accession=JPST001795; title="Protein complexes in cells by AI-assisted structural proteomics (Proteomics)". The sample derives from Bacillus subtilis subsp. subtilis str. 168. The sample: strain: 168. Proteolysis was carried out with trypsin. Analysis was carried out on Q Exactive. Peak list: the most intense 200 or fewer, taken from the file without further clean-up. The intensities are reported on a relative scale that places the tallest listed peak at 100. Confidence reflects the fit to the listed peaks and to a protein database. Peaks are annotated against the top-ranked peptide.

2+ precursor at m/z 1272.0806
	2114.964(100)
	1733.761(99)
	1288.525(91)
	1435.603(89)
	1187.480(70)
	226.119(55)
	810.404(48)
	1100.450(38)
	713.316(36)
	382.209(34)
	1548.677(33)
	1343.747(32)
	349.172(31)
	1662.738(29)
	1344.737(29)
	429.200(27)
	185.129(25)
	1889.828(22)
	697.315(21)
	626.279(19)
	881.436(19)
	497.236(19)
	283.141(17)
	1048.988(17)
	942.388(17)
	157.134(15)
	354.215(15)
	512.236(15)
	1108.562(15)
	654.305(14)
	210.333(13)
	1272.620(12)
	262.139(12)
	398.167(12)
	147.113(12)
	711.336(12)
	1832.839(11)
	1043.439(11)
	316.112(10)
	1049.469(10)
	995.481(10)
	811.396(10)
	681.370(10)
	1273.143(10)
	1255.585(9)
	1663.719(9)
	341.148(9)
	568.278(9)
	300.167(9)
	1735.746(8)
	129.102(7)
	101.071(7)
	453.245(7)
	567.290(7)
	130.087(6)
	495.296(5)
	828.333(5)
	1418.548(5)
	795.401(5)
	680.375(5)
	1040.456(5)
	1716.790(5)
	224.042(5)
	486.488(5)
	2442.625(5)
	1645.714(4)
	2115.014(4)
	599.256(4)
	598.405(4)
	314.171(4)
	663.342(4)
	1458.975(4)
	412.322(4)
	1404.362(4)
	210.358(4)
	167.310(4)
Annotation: {"101.071": "imm Q", "129.102": "y1-H2O", "130.087": "y1-NH3", "147.113": "y1", "157.134": "a2", "185.129": "b2", "226.119": "internal PQ", "262.139": "y2", "283.141": "internal PQG", "314.171": "b3", "316.112": "internal AED", "341.148": "internal DPQ", "349.172": "y3", "382.209": "internal PQGV", "398.167": "internal DPQG", "429.200": "b4", "453.245": "internal PQGVA", "512.236": "y4", "567.290": "internal PQGVAN", "626.279": "y5", "654.305": "b6", "711.336": "b7", "713.316": "y6", "810.404": "b8", "828.333": "y7", "881.436": "b9", "942.388": "y8", "995.481": "b10", "1043.439": "y9", "1048.988": "y20-H2O 2+", "1049.469": "y20-NH3 2+", "1100.450": "y10", "1108.562": "b11", "1187.480": "y11", "1288.525": "y12", "1418.548": "y13-NH3", "1435.603": "y13", "1548.677": "y14", "1645.714": "y15-NH3", "1662.738": "y15", "1733.761": "y16", "1832.839": "y17", "1889.828": "y18", "2114.964": "y20"}
Rank 1: IAEDPQGVANLFTSGTNDSNYSDK (0.99)
Mods: none | Elemental formula: C107H163N29O43 | Mass error: +0.3 ppm | Share of listed intensity explained: 80% | Backbone bonds with an ion: 21 of 23 | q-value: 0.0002 | Source protein: Flagellar hook-associated protein 2 (fliD, P39738) | Residues: 390-413